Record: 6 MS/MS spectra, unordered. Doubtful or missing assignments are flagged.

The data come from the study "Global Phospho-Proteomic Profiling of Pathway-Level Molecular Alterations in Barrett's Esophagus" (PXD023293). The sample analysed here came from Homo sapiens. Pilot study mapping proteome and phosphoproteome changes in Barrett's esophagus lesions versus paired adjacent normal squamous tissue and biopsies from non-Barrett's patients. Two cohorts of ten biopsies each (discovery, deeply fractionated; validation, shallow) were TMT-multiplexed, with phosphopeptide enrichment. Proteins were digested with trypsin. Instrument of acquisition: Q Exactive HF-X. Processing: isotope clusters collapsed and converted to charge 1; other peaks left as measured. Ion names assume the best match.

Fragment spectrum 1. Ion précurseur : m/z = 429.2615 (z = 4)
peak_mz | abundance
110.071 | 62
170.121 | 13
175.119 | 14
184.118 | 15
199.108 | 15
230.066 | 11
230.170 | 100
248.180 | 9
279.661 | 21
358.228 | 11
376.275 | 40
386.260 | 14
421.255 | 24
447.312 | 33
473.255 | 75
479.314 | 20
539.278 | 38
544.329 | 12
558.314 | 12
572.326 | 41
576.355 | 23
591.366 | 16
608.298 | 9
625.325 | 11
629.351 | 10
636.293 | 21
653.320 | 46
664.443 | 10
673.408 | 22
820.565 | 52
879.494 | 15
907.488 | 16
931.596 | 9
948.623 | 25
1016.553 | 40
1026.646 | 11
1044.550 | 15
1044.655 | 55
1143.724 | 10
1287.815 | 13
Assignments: 110.07 is imm(H); 184.12 is b(1)^2+; 230.17 is whole tag; 376.28 is y(1); 539.28 is b(3); 591.37 is y(3); 625.33 is a(4); 636.29 is b(4)-NH3; 653.32 is b(4); 931.60 is y(4)-NH3; 948.62 is y(4)
Plausible peptides:
  (tmt)-HGDNLK(tmt)NTK(tmt) | 99%
Formula: C66[13C]12H131N18[15N]3O21; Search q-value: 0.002; Organism: Homo sapiens; Neutral mass: 1713.017 Da

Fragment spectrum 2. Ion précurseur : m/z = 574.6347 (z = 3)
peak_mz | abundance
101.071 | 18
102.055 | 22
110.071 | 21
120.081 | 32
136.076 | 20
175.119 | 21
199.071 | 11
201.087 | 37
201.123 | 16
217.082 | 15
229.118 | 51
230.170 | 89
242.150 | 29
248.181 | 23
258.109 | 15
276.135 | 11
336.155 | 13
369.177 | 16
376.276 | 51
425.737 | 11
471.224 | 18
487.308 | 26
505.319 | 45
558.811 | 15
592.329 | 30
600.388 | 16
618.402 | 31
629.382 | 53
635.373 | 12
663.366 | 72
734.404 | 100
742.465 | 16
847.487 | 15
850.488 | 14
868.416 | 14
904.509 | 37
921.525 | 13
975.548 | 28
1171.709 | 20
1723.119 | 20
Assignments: 101.07 is imm(Q); 102.06 is imm(E); 120.08 is imm(F); 201.09 is y(2)-H2O; 230.17 is whole tag; 242.15 is internal AIG; 592.33 is b(3); 635.37 is a(4); 663.37 is b(4); 734.40 is b(5); 847.49 is b(6); 904.51 is b(7); 975.55 is b(8)
Plausible peptides:
  (tmt)-FQSAAIGALQEASEA | 90%
Formula: C72[13C]4H121N18[15N]O26; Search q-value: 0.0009; Neutral mass: 1720.882 Da

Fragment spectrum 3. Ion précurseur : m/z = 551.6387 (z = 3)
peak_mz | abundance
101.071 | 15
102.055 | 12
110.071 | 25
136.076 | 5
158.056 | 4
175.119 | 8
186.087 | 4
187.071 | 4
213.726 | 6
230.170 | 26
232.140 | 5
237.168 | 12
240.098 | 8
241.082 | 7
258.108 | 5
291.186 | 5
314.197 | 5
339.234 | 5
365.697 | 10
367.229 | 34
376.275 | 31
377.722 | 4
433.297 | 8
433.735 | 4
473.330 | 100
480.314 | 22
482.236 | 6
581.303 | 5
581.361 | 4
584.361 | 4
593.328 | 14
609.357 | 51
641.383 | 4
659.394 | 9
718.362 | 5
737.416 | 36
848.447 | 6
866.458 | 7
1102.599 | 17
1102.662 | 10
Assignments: 101.07 is imm(Q); 102.06 is imm(E); 110.07 is imm(H); 187.07 is internal EG; 230.17 is whole tag; 237.17 is y(2)^2+; 240.10 is internal EQ-H2O; 258.11 is internal EQ; 339.23 is a(1); 367.23 is b(1); 376.28 is y(1); 473.33 is y(2); 480.31 is b(2); 581.36 is a(3); 584.36 is y(3)-H2O; 609.36 is b(3); 641.38 is y(4)-H2O; 659.39 is y(4); 737.42 is b(4); 848.45 is b(5)-NH3
Plausible peptides:
  (tmt)-HLEQQEGQ(deam)PK(tmt) | 65%
  (tmt)-HLEQQ(deam)EGQPK(tmt) | 35%
Organism: Homo sapiens; Neutral mass: 1651.894 Da

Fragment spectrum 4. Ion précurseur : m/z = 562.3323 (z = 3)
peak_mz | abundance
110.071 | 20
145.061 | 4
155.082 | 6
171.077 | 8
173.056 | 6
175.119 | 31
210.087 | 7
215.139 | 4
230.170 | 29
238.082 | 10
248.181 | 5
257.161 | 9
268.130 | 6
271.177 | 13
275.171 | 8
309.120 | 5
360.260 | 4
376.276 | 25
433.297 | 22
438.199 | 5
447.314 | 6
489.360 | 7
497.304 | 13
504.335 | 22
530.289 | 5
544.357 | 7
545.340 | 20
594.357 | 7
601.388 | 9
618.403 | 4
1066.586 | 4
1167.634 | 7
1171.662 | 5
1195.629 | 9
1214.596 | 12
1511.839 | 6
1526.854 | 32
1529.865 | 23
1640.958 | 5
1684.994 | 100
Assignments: 230.17 is whole tag; 376.28 is y(1); 489.36 is y(2); 497.30 is b(2)-NH3; 594.36 is b(3)-NH3; 618.40 is y(3); 1066.59 is b(7); 1167.63 is a(8); 1195.63 is b(8)
Plausible peptides:
  (tmt)-QRPPTQEEIK(tmt) selected as M+1 | 75%
Neutral mass: 1683.975 Da (M+1 peak)

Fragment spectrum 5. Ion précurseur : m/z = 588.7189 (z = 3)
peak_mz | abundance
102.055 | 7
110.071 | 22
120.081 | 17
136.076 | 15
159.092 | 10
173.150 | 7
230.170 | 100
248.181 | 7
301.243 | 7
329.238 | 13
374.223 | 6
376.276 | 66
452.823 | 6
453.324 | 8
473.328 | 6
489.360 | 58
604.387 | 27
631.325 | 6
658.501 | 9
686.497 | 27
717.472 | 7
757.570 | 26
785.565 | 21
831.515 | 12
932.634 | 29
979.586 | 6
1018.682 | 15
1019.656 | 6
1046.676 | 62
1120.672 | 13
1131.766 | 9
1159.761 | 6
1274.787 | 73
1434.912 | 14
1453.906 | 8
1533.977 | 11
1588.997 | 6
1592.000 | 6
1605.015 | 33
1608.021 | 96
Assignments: 120.08 is imm(F); 230.17 is whole tag; 301.24 is a(1); 329.24 is b(1); 376.28 is y(1); 489.36 is y(2); 604.39 is y(3); 658.50 is a(2); 686.50 is b(2); 717.47 is y(4); 757.57 is a(3); 785.57 is b(3); 831.52 is y(5); 932.63 is b(4); 1018.68 is a(5); 1046.68 is b(5); 1131.77 is a(6); 1159.76 is b(6); 1274.79 is b(7); 1434.91 is y(8)
Plausible peptides:
  (tmt)-VK(tmt)VFNIDLK(tmt) selected as M+1 | 99%
Formula: C75[13C]12H146N15[15N]3O19; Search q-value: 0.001; Organism: Homo sapiens; Neutral mass: 1763.135 Da (M+1 peak)

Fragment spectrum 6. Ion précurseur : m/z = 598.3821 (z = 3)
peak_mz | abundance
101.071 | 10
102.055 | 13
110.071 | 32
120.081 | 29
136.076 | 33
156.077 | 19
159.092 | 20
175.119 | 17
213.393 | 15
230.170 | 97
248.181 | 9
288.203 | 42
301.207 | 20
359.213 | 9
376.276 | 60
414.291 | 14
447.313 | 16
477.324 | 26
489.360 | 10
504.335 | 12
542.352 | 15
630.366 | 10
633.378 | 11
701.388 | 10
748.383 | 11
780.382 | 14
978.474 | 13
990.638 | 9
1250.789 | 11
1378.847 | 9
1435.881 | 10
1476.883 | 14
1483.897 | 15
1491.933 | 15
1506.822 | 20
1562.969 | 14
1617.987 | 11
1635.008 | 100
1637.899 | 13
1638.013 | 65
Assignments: 101.07 is imm(Q); 102.06 is imm(E); 120.08 is imm(F); 230.17 is whole tag; 301.21 is b(1); 376.28 is y(1); 414.29 is b(2); 504.34 is y(2); 542.35 is b(3); 633.38 is y(3); 990.64 is y(4); 1250.79 is y(6); 1378.85 is y(7); 1491.93 is y(8)
Plausible peptides:
  (tmt)-ALQFLK(tmt)EQK(tmt) selected as M+1 | 99%
Formula: C75[13C]12H145N16[15N]3O20; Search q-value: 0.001; Organism: Homo sapiens; Neutral mass: 1792.124 Da (M+1 peak)